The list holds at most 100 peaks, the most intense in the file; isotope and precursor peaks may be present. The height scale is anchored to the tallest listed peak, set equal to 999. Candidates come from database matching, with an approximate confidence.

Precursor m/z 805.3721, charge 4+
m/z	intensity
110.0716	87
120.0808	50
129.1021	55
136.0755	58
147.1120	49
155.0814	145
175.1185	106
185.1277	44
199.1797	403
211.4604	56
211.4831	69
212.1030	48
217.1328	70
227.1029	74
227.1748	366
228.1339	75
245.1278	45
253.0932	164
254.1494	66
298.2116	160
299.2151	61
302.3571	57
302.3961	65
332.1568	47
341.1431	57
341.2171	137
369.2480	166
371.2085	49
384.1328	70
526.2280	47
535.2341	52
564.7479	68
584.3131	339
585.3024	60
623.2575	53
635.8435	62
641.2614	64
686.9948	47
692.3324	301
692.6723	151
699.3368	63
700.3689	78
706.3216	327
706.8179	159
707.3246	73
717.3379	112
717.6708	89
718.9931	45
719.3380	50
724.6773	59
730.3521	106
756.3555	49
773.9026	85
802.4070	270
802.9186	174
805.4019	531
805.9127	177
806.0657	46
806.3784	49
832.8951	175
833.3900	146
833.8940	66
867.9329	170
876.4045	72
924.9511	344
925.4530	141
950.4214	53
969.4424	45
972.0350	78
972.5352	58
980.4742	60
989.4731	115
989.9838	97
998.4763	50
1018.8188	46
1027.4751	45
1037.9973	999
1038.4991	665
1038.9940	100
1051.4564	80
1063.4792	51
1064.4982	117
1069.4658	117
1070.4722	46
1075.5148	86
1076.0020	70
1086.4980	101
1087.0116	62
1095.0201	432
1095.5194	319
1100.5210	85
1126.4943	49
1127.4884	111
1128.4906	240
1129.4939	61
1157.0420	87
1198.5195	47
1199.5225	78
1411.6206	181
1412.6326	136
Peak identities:
| m/z | ion |
|---|---|
| 110.0716 | Imm-H |
| 120.0808 | Imm-F |
| 136.0755 | Imm-Y |
| 175.1185 | y1 |
| 253.0932 | b2 |
| 254.1494 | int PGV |
| 332.1568 | int PFS |
| 384.1328 | b3 |
| 526.2280 | b9-H2O^2 |
| 535.2341 | b9^2 |
| 564.7479 | y9^2 |
| 584.3131 | y5 |
| 585.3024 | int PFSPGV |
| 623.2575 | b5-H2O |
| 641.2614 | b5 |
| 699.3368 | y6 |
| 706.3216 | y11^2 |
| 706.8179 | y11^2 iso1 |
| 707.3246 | y11^2 iso2 |
| 717.3379 | y19^3 |
| 717.6708 | y19^3 iso1 |
| 832.8951 | y14^2 |
| 833.3900 | y14^2 iso1 |
| 833.8940 | y14^2 iso2 |
| 876.4045 | y15^2 |
| 950.4214 | b8-H2O |
| 989.4731 | y26^3 |
| 998.4763 | y17^2 |
| 1051.4564 | b9-H2O |
| 1069.4658 | b9 |
| 1070.4722 | b9 iso1 |
| 1075.5148 | y19^2 |
| 1076.0020 | y19^2 iso1 |
| 1128.4906 | y9 |
| 1129.4939 | y9 iso1 |
| 1411.6206 | y11 |
| 1412.6326 | y11 iso1 |
Candidate sequences:
#1 DHMKEPTETPGPFSPGVPWEYHDPTPNR	0.99
Monoisotopic mass: 3217.4563 Da
Precursor error: +0.9 ppm
Explained intensity: 30%
Bonds covered: 12 of 27

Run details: Organisms in this study: Mus musculus and Rattus norvegicus. Recorded for this sample: material: brain membrane fraction; treatment: none (input membranes); method: Q Exactive HF-X, HCD top25. Peptides were generated by digestion with trypsin. Ions fragmented via HCD.